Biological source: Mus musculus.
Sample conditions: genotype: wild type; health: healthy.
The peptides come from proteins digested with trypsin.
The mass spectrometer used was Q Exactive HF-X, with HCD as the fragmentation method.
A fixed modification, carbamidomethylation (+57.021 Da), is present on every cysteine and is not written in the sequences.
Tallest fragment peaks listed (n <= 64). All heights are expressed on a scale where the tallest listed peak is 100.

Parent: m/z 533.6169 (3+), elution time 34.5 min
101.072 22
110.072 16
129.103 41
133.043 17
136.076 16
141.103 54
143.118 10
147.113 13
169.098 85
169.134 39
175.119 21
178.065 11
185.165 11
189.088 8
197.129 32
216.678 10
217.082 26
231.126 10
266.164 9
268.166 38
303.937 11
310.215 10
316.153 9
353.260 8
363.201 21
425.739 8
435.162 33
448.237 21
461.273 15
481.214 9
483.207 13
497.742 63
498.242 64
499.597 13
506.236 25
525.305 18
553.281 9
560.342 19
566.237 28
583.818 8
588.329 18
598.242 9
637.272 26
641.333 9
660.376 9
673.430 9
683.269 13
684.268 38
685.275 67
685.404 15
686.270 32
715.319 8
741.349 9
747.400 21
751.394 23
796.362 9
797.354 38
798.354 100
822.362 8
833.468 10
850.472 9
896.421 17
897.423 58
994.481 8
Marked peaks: 147.11 (y1 +K); 461.27 (y4 +SVQ); 560.34 (y5 +V); 673.43 (y6 +L); 833.47 (y7 +C); 266.16 (b2 +KH); 129.10 (y1-18); 101.07 (imm Q); 110.07 (imm H); 133.04 (imm C(cam))
Best match: KHPSSTQCLVSVQK - 90%
Mods: only the fixed ones; Elemental formula: C67H115N21O22S; Theoretical neutral mass: 1597.8246 Da; Mass error: +2.7 ppm; Bond coverage: 6 of 13; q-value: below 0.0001; Measured neutral mass: 1597.829 Da